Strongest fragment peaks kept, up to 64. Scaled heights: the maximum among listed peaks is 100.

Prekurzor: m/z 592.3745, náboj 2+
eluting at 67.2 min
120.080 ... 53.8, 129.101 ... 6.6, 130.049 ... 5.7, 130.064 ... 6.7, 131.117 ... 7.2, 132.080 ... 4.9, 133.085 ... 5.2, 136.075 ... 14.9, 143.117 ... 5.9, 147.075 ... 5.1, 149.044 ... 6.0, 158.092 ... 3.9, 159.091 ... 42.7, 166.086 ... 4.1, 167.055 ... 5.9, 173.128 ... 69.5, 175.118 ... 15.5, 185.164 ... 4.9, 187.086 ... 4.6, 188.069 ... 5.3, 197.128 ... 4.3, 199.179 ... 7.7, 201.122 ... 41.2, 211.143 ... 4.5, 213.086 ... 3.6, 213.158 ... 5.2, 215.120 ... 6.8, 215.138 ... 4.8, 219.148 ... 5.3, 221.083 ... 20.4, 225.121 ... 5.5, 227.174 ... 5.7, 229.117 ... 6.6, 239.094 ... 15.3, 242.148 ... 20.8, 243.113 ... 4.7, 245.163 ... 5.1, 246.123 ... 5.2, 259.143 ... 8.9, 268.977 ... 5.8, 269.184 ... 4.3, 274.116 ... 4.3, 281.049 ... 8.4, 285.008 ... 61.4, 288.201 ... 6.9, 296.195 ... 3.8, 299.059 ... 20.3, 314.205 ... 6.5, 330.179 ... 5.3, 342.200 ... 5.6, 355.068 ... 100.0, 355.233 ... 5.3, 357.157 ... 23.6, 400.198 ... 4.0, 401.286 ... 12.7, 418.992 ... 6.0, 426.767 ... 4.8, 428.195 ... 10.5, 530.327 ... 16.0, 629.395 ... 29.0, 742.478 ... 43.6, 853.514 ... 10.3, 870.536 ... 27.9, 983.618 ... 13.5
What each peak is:
  175.118 y1 +R
  288.201 y2 +L
  401.286 y3 +I
  530.327 y4 +E
  629.395 y5 +V
  742.478 y6 +L
  870.536 y7 +Q
  983.618 y8 +L
  201.122 b2 +SL
  314.205 b3 +L
  158.092 y1-17
  853.514 y7-17
  426.767 y7-18^2
  296.195 b3-18
  173.128 a2
  342.200 int LVE
  355.233 int LLQ
Interpretation: SLLQLVEILR
Est. probability: 99%
Modifications: none
Chemical formula: C54H98N14O15
Mass error: +0.7 ppm
Explained intensity: 35%
Cleavages seen: 8 of 9
Precursor neutral mass: 1182.734 Da
Specificity: one end was not made by the enzyme

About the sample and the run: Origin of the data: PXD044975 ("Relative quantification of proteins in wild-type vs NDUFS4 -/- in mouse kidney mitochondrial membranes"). The biological material was derived from Mus musculus. Sample details: material: kidney mitochondrial membranes; genotype: Ndufs4 knockout (-/-); health: Leigh syndrome model; time: age 4-5 weeks. Protease used: trypsin. Instrument: Q Exactive HF (fragmentation by HCD).